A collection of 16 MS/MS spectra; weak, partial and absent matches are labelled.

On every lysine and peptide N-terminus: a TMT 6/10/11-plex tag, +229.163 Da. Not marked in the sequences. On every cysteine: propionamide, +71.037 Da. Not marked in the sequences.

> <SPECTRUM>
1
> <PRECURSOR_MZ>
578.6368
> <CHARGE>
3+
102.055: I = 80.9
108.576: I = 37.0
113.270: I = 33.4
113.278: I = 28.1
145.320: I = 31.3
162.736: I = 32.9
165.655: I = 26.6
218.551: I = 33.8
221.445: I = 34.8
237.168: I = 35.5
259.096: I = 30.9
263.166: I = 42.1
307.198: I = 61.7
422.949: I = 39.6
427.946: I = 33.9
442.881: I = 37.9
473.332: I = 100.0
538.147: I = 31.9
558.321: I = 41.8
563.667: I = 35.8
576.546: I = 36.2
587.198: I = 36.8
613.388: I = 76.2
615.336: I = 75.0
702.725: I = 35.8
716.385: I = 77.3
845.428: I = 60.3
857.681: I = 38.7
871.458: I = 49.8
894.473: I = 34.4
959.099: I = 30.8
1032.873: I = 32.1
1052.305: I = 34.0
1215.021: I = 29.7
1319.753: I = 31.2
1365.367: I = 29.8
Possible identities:
  AEGAGTEEEGTPK (highly likely)
Peaks accounted for:
mz,ion
473.332,y2
102.055,immonium E
716.385,b6
613.388,y4-H2O
615.336,b5
307.198,y4-H2O²⁺
845.428,b7
237.168,y2²⁺

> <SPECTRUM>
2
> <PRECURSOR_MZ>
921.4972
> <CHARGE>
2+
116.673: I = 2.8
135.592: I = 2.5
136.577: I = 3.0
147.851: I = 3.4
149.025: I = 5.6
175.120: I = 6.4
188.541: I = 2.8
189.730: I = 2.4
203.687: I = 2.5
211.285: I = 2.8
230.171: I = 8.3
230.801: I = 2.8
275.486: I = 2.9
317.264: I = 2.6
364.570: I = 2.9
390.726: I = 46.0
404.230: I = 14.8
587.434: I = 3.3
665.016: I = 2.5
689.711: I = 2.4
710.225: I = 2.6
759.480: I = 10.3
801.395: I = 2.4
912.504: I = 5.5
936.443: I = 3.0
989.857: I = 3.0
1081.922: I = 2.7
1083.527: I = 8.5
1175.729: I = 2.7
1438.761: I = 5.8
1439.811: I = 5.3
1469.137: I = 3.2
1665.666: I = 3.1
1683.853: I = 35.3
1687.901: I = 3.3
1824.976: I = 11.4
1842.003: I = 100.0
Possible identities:
  KGDQELHGDQTR (highly likely)
Peaks accounted for:
mz,ion
1842.003,precursor
404.230,y3
759.480,b3
1083.527,y9
230.171,intact tag
175.120,y1
1438.761,b9
912.504,precursor-H2O²⁺
587.434,b1

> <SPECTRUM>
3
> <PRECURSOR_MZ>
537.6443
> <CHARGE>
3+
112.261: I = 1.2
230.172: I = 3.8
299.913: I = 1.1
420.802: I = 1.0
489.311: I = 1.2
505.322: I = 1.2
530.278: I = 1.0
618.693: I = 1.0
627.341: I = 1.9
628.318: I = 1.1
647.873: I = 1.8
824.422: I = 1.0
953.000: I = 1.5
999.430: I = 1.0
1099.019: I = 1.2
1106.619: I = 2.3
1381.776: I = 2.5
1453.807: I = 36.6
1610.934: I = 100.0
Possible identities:
  SWMKDEK (highly likely)
Peaks accounted for:
mz,ion
230.172,intact tag
1106.619,b5
647.873,y6²⁺
505.322,y2
489.311,y4²⁺

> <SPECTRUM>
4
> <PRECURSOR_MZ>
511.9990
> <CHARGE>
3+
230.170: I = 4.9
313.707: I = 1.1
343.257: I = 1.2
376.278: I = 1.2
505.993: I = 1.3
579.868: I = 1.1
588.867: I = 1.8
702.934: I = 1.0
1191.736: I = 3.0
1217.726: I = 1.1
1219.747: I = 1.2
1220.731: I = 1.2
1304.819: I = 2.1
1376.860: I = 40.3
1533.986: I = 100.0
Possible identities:
  ISKLEEK (about even)
  LKTDLEK (less likely)
The evidence is split between these peptides.
Peaks accounted for for the leading candidate:
mz,ion
1533.986,precursor
230.170,intact tag
1191.736,y6
505.993,precursor-H2O³⁺
343.257,b1
376.278,y1
579.868,b6²⁺

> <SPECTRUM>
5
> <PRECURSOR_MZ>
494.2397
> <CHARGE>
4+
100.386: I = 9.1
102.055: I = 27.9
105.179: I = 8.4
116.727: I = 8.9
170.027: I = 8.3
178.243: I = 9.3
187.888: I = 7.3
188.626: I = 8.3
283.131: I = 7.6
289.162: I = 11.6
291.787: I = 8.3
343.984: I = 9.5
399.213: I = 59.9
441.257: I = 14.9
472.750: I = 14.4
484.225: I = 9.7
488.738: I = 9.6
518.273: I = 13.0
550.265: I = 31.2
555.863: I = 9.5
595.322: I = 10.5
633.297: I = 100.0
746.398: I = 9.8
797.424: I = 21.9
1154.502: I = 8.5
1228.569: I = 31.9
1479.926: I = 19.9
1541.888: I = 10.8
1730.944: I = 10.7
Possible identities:
  HMALDMGNEIDTQNR (highly likely)
Peaks accounted for:
mz,ion
633.297,y5
399.213,b5²⁺
1228.569,b9
550.265,b8²⁺
102.055,immonium E
797.424,b5
518.273,y4
289.162,y2

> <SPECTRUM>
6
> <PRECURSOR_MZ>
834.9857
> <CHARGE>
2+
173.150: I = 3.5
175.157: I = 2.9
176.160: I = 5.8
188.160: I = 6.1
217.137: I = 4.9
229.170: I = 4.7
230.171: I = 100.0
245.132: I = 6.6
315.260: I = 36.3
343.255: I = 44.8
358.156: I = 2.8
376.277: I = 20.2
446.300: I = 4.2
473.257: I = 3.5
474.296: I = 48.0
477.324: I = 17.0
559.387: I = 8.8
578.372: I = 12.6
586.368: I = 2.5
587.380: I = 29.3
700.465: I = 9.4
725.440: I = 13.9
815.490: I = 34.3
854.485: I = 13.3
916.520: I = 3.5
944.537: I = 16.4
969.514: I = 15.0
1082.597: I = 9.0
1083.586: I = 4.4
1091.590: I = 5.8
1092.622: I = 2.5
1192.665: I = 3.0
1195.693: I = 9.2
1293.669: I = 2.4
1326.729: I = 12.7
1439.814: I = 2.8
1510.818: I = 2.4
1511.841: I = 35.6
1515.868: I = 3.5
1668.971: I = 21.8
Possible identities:
  IMLLDEFTTK (almost certain)
Peaks accounted for:
mz,ion
230.171,intact tag
474.296,b2
343.255,b1
315.260,a1
815.490,b5
587.380,b3
1668.971,precursor
376.277,y1
477.324,y2
944.537,b6
969.514,y6
725.440,y4
854.485,y5
1326.729,y9
578.372,y3
700.465,b4
1195.693,y8
1082.597,y7
559.387,a3
245.132,internal-ML
217.137,internal-ML-CO
446.300,a2
1192.665,b8

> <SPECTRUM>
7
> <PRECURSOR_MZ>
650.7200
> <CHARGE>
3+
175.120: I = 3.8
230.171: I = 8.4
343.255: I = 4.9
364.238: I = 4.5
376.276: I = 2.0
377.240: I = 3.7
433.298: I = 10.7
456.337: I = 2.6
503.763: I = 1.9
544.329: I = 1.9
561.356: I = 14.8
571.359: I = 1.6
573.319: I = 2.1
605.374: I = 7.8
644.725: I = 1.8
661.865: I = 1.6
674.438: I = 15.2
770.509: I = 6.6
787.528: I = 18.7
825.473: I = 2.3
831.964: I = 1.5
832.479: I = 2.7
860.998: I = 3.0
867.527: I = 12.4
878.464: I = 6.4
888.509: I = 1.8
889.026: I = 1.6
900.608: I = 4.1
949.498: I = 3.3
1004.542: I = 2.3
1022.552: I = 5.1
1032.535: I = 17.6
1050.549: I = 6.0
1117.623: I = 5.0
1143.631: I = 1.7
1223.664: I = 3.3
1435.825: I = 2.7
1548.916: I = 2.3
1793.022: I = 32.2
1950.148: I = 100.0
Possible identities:
  ASSEFKDVLLNLR (highly likely)
Peaks accounted for:
mz,ion
1950.148,precursor
230.171,intact tag
364.238,y6²⁺
175.120,y1
1223.664,b7
1435.825,b9
825.473,y12²⁺
1548.916,b10
644.725,precursor-H2O³⁺
888.509,b12²⁺
661.865,b8²⁺
831.964,b11²⁺

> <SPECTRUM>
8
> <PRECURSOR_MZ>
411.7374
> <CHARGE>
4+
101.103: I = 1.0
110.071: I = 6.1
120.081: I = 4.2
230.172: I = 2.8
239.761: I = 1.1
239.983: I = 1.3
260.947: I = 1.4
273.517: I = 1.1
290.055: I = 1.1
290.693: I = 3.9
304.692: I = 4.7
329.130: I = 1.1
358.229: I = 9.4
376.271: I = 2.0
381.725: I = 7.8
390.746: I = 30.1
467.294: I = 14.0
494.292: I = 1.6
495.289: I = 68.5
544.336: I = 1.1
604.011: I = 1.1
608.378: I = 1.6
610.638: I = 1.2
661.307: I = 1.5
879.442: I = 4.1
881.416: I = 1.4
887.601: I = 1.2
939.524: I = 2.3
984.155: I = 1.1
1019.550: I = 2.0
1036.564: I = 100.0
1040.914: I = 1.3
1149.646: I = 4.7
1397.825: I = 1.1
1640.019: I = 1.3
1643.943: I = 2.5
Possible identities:
  QHIPYREDK (almost certain)
Peaks accounted for:
mz,ion
1036.564,y6
495.289,b2
467.294,a2
358.229,b1
110.071,immonium H
1149.646,y7
304.692,b3²⁺
230.172,intact tag
939.524,y5
1019.550,y6-NH3
376.271,y1
608.378,b3

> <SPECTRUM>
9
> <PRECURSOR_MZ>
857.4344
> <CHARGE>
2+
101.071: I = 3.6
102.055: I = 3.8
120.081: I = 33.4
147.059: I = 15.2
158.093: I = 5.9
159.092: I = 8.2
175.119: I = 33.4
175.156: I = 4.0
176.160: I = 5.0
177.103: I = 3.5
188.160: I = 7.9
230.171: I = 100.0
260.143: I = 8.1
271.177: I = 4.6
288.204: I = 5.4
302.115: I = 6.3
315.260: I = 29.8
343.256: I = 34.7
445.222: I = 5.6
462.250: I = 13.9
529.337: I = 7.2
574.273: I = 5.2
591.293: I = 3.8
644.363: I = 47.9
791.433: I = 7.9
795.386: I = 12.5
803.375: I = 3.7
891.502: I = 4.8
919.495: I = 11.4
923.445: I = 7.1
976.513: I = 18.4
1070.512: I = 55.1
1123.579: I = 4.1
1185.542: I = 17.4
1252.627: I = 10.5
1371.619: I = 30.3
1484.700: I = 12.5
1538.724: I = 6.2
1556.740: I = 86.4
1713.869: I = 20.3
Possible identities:
  LWDFQGFECIR (almost certain)
Peaks accounted for:
mz,ion
230.171,intact tag
1070.512,y8
644.363,b3
343.256,b1
120.081,immonium F
175.119,y1
1371.619,y10
315.260,a1
1713.869,precursor
976.513,b6
1185.542,y9
462.250,y3
795.386,y6
919.495,b5
1252.627,b8
159.092,immonium W
791.433,b4
529.337,b2
923.445,y7
302.115,internal-WD
158.093,y1-NH3
445.222,y3-NH3
288.204,y2
574.273,y4-NH3
891.502,a5
271.177,y2-NH3
1123.579,b7
102.055,immonium E
591.293,y4
101.071,immonium Q

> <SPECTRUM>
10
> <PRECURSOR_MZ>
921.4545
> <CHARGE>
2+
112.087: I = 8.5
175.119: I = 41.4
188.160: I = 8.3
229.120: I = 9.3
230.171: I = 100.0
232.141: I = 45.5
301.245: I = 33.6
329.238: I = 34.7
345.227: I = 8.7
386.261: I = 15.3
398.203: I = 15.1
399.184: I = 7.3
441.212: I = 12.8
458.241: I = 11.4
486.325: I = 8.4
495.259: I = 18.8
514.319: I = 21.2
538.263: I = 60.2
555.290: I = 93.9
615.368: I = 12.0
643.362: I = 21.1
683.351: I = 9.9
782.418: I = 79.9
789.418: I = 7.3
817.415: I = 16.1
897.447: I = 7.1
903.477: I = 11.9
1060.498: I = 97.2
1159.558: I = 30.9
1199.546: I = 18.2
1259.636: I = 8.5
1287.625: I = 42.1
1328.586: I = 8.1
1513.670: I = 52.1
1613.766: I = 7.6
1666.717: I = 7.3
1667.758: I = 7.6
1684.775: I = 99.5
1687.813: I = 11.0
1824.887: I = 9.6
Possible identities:
  VGQECQDVQPPEGR (almost certain)
Peaks accounted for:
mz,ion
230.171,intact tag
1060.498,b7
555.290,y5
782.418,y7
538.263,y5-NH3
1513.670,y13
232.141,y2
1287.625,b9
175.119,y1
329.238,b1
301.245,a1
1159.558,b8
514.319,b3
643.362,b4
1199.546,y10
817.415,b5
386.261,b2
441.212,y4-NH3
615.368,a4
458.241,y4
683.351,y6
112.087,immonium R-NH3
486.325,a3
1328.586,y11
789.418,a5
897.447,y8

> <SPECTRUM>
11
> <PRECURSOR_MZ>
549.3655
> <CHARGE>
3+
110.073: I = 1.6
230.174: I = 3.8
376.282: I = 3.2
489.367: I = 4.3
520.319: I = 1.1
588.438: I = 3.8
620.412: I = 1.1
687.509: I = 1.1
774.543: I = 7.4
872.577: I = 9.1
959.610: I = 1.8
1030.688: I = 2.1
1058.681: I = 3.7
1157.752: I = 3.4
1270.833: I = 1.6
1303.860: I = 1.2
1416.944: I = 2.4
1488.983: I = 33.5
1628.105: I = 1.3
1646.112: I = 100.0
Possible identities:
  LKGDSVVLK (almost certain)
Peaks accounted for:
mz,ion
1646.112,precursor
872.577,b4
774.543,y5
489.367,y2
588.438,y3
230.174,intact tag
1058.681,b6
1157.752,b7
376.282,y1
1030.688,a6
959.610,b5
1270.833,b8
1303.860,y8
687.509,y4

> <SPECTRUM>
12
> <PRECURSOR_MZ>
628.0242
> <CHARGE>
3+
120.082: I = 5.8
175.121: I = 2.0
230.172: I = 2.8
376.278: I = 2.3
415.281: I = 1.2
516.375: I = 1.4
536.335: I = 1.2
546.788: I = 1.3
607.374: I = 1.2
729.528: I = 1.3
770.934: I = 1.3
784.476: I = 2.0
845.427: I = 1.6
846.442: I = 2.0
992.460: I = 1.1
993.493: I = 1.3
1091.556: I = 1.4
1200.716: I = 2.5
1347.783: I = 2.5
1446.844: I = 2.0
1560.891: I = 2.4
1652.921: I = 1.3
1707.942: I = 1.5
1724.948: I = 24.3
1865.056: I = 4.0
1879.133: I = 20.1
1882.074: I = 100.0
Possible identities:
  LKENQEFVNFR (highly likely)
Peaks accounted for:
mz,ion
1882.074,precursor
120.082,immonium F
230.172,intact tag
1200.716,b6
1347.783,b7
1560.891,b9
175.121,y1
1446.844,b8
1707.942,b10
536.335,b5²⁺
415.281,b3²⁺

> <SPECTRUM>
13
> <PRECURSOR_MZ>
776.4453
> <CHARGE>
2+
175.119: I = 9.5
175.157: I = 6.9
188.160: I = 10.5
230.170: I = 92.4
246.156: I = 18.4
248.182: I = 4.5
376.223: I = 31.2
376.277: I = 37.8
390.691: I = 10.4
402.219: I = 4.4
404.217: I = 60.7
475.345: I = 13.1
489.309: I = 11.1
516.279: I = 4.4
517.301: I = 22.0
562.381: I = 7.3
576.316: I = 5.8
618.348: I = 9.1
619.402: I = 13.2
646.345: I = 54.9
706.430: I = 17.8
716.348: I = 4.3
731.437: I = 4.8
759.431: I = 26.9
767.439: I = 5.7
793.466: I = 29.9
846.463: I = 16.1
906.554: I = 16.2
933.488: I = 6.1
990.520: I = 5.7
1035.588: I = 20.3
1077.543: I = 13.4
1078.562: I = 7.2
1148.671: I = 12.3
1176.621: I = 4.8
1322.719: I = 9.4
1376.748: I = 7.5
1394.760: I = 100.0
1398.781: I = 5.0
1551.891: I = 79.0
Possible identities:
  CIELSSGSVK (almost certain)
Peaks accounted for:
mz,ion
230.170,intact tag
1551.891,precursor
404.217,b1
646.345,b3
376.277,y1
376.223,a1
793.466,y6
759.431,b4
517.301,b2
1035.588,y8
706.430,y5
906.554,y7
846.463,b5
1077.543,b8
619.402,y4
475.345,y2
1148.671,y9
489.309,a2
618.348,a3
562.381,y3
933.488,b6
767.439,precursor-H2O²⁺
990.520,b7
1176.621,b9
731.437,a4

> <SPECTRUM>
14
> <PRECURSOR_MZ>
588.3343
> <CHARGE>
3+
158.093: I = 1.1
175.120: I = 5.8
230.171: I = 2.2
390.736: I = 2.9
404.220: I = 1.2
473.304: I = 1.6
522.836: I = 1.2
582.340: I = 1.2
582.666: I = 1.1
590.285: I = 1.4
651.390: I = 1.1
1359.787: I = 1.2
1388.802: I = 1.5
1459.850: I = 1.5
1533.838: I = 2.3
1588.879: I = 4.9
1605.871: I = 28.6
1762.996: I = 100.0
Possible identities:
  CAIKVEQSAER (almost certain)
Peaks accounted for:
mz,ion
1762.996,precursor
175.120,y1
1588.879,b10
230.171,intact tag
473.304,b4²⁺
1388.802,b8
1459.850,b9
590.285,y5
404.220,b1
522.836,b5²⁺
1359.787,y10
582.340,precursor-H2O³⁺
582.666,precursor-NH3³⁺
651.390,b7²⁺
158.093,y1-NH3

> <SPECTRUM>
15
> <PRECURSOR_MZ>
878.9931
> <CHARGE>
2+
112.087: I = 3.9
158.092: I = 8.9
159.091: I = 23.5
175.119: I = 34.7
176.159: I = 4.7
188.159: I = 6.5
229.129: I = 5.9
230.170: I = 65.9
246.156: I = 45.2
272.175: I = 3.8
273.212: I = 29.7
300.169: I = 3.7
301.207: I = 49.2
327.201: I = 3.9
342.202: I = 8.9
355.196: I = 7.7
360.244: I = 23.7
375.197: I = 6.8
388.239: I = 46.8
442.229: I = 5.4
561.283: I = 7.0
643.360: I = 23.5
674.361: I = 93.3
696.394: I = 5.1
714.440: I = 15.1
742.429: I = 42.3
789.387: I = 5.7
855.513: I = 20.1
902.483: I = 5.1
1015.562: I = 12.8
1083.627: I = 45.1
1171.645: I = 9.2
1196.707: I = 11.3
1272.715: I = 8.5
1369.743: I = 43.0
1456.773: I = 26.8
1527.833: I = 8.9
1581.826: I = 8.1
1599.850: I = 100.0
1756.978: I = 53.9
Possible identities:
  ASPTGVILDLWEAR (almost certain)
Peaks accounted for:
mz,ion
674.361,y5
230.170,intact tag
1756.978,precursor
301.207,b1
388.239,b2
246.156,y2
1083.627,b9
1369.743,y12
742.429,b6
175.119,y1
273.212,a1
1456.773,y13
360.244,a2
159.091,immonium W
643.360,b5
855.513,b7
1015.562,y8
1196.707,b10
1171.645,y10
158.092,y1-NH3
342.202,internal-ILD
355.196,internal-PTGV
561.283,y4
375.197,y3
229.129,y2-NH3
789.387,y6
112.087,immonium R-NH3
272.175,internal-LW-CO
300.169,internal-LW

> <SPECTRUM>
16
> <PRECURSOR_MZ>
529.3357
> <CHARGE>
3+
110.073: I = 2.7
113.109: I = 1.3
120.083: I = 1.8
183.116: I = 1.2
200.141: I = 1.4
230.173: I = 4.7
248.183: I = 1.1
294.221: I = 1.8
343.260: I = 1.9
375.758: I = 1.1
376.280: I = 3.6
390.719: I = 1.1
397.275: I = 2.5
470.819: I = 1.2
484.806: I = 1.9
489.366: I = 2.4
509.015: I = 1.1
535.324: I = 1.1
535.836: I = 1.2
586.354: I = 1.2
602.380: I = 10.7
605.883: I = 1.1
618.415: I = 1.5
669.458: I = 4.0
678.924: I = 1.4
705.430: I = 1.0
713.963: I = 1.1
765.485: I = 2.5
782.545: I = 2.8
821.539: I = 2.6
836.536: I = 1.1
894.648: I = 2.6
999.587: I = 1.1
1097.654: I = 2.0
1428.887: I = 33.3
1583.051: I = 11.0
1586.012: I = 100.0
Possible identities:
  KYAFELK (highly likely)
Peaks accounted for:
mz,ion
1586.012,precursor
230.173,intact tag
376.280,y1
821.539,b3
765.485,y4
489.366,y2
1097.654,b5
484.806,b4²⁺
294.221,b1²⁺
120.083,immonium F
618.415,y3
999.587,y6
375.758,b2²⁺
605.883,b6²⁺

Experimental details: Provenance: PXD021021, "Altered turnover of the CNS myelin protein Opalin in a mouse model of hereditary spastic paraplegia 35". The sample was prepared from Mus musculus. Myelin purified from brain by sucrose gradient; acetone precipitation, DTT reduction, acrylamide alkylation, trypsin digestion, TMTsixplex labelling, OFFGEL fractionation (12 fractions), StageTip desalting; Easy-nLC C18 60 min gradient, Orbitrap Velos HCD top10. Proteolytic enzyme: trypsin. Instrument for these spectra: LTQ Orbitrap Velos. Fragments with a clear isotope pattern were recalculated as singly charged ions.